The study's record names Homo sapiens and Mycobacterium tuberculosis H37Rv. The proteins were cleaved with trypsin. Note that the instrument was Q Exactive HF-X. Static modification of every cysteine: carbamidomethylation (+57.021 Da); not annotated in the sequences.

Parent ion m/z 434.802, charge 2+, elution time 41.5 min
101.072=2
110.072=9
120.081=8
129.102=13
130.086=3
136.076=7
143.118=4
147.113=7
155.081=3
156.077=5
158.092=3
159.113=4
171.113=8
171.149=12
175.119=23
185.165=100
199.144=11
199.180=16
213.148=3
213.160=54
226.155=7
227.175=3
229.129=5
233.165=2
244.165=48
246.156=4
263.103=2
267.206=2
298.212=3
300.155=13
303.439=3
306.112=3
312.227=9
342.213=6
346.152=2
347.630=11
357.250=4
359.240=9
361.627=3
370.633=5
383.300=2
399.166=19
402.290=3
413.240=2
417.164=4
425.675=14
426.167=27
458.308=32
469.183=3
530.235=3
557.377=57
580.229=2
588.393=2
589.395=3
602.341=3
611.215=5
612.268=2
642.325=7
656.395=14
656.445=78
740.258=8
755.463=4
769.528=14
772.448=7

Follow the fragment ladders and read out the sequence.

Precursor neutral mass is 867.589 Da (m/z 434.802, charge state 2+).

In the y series, reading runs from the C-terminus and begins at water plus a proton (19.018):
y1 175.119: +156.101 = R
y2 246.156: +71.037 = A
y3 359.240: +113.084 = L/I
y4 458.308: +99.068 = V
y5 557.377: +99.069 = V
y6 656.445: +99.068 = V
y7 769.528: +113.083 = L/I
Delta mass, final y ion to intact peptide (MH+): 99.07 = V

Take a proton (1.007) as the start and read the b series from the N-terminus:
b2 213.160: +212.153 = a gap that fits L/I + V (order open)
b3 312.227: +99.067 = V

The matched peptide reads VLVVVLAR and has a calculated mass of 867.591 Da. These steps cannot tell L from I.

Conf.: very high
Fragment annotation: 158.092 is y1-NH3, 171.149 is internal VV-CO, 175.119 is y1, 185.165 is a2, 199.144 is internal VV, 213.160 is b2, 229.129 is y2-NH3, 246.156 is y2, 298.212 is internal VVV, 312.227 is b3, 342.213 is y3-NH3, 359.240 is y3, 458.308 is y4, 557.377 is y5, 656.445 is y6, 769.528 is y7